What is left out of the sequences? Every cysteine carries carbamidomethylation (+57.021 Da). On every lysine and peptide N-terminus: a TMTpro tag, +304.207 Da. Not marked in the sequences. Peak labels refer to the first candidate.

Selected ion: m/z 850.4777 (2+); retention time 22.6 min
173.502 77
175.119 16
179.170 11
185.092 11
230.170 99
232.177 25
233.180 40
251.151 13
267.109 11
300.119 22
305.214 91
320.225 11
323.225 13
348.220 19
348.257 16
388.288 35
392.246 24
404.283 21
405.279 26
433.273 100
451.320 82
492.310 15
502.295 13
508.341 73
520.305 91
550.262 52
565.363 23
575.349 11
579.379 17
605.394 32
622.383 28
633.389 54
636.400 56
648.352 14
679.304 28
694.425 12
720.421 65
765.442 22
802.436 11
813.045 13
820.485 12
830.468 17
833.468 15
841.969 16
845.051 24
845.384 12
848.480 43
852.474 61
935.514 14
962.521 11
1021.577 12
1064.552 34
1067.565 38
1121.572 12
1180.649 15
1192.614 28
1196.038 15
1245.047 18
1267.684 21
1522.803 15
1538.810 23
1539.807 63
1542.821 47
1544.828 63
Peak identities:
451.320  y1
508.341  y2
579.379  y3
636.400  y4
765.442  y5
852.474  y6
1067.565  y8
1180.649  y9
1267.684  y10
433.273  b1
520.305  b2
633.389  b3
720.421  b4
848.480  b5
935.514  b6
1064.552  b7
1121.572  b8
1192.614  b9
962.521  y7-H2O
502.295  b2-H2O
830.468  b5-H2O
405.279  a1
492.310  a2
605.394  a3
820.485  a5
841.969  precursor-NH3++
305.214  intact tag
Proposed peptide: QSLSQSEGAGK (very high, 99%)
Modified residues: only the fixed ones
Calculated monoisotopic mass: 1698.9398 Da
Share of listed intensity explained: 52%
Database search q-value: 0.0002
Measured neutral mass: 1698.941 Da

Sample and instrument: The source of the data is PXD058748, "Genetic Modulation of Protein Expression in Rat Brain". Species of origin: Rattus norvegicus. The sample: material: whole brain. The enzyme used for digestion was trypsin. Spectra were acquired by HCD fragmentation; the instrument was Orbitrap Fusion.